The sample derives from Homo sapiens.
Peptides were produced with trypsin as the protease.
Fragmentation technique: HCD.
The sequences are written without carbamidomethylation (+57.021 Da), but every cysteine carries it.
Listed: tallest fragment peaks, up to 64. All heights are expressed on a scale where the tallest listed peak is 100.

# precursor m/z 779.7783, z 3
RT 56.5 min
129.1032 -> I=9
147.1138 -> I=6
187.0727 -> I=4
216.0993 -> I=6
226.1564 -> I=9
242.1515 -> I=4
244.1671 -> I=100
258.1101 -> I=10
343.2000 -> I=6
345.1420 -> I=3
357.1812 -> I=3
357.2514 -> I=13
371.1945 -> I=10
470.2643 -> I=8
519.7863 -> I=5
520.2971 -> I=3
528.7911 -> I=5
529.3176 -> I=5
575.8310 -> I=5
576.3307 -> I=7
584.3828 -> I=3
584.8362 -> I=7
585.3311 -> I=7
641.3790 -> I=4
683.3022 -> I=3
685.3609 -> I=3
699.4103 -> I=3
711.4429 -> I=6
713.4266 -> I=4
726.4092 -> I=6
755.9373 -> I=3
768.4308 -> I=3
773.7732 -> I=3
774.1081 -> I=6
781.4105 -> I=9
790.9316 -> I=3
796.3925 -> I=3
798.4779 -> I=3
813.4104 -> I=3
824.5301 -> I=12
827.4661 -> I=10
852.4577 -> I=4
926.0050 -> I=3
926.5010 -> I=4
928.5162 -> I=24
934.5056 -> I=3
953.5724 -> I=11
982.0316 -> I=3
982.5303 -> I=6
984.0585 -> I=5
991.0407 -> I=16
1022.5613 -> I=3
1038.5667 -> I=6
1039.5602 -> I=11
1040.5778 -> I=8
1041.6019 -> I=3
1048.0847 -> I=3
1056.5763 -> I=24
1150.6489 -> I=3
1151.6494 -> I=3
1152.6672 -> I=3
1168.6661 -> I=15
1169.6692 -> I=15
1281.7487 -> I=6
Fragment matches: 129.1032 = y(1)-H2O; 147.1138 = y(1); 187.0727 = b(2); 216.0993 = internal SQ; 226.1564 = y(2)-H2O; 242.1515 = internal QI; 244.1671 = y(2); 258.1101 = b(3); 343.2000 = a(4); 345.1420 = internal ESQ; 357.1812 = internal ENL; 357.2514 = y(3); 371.1945 = b(4); 470.2643 = b(5); 519.7863 = y(9)-H2O++; 528.7911 = y(9)++; 575.8310 = b(11)-H2O++; 576.3307 = y(10)-H2O++; 584.3828 = y(5); 584.8362 = b(11)++; 585.3311 = y(10)++; 641.3790 = b(12)++; 711.4429 = b(7); 713.4266 = y(6); 755.9373 = b(14)++; 773.7732 = precursor-H2O+++; 774.1081 = precursor-NH3+++; 824.5301 = b(8); 827.4661 = y(7); 928.5162 = y(8); 934.5056 = b(17)++; 953.5724 = b(9); 982.0316 = b(18)-H2O++; 982.5303 = b(18)-NH3++; 991.0407 = b(18)++; 1038.5667 = y(9)-H2O; 1056.5763 = y(9); 1150.6489 = b(11)-H2O; 1151.6494 = b(11)-H2O isotope; 1168.6661 = b(11); 1169.6692 = y(10); 1281.7487 = b(12)
Putative IDs:
  ADAIVKLIESQIQTNENLIPK (0.99)
PTMs: none
Monoisotopic mass: 2336.2951 Da
Mass error: +7.7 ppm
Explained intensity: 82%
From protein: Transketolase-like protein 2 (TKTL2, Q9H0I9)
Measured neutral mass: 2336.313 Da